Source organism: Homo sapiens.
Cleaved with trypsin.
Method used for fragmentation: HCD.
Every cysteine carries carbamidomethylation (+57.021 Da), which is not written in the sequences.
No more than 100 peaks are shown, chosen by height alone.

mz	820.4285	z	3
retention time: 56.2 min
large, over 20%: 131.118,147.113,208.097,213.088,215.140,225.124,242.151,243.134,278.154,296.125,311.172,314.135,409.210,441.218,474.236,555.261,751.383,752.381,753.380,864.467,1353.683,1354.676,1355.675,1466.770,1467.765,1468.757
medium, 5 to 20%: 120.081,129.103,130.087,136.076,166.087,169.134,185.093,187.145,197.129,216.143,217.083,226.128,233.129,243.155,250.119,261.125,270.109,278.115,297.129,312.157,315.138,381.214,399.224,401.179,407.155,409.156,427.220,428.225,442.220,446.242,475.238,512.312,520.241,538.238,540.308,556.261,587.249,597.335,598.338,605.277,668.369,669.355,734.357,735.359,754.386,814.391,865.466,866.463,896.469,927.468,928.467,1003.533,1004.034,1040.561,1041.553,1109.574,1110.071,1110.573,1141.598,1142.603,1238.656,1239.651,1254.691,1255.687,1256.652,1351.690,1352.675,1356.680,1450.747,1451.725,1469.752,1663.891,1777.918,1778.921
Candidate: IQPDTIIQ(deam)VWREDIPVNYMK
Estimated confidence: 0.99
Modified residues: deamidation on Q8; Molecular formula: C112H175N27O33S; Calculated mass: 2458.2566 Da; Matched intensity: 52%; Neutral mass: 2458.264 Da; Residues whose order the peaks leave open: I1-Q2, P3-D4, T5-I6, I7-D13, P15-V16
Peak labels:
751.383 y6
242.151 b2
225.124 b2-NH3
752.381 y6 isotope
314.135 int. PDT
311.172 int. PVN
296.125 int. PDT-H2O
441.218 y3
555.261 y4
278.154 y2
864.467 y7
753.380 y6 2nd isotope
474.236 int. PVNY
147.113 y1
427.220 int. PDTI
1109.574 y18 2+
865.466 y7 isotope
1110.071 y18 2+ isotope
136.076 imm(Y)
129.103 y1-H2O
734.357 y6-NH3
1110.573 y18 2+ 2nd isotope
130.087 y1-NH3
556.261 y4 isotope
442.220 y3 isotope
896.469 y14 2+
315.138 int. PDT isotope
538.238 y4-NH3
1003.533 y16 2+
226.128 b2-NH3 isotope
540.308 int. PDTII
605.277 int. PVNYM
866.463 y7 2nd isotope
475.238 int. PVNY isotope
428.225 int. PDTI isotope
401.179 int. RED
668.369 b6
1004.034 y16 2+ isotope
243.155 b2 isotope
409.156 int. NYM
261.125 y2-NH3
735.359 y6-NH3 isotope
297.129 int. PDT-H2O isotope
754.386 y6 3rd isotope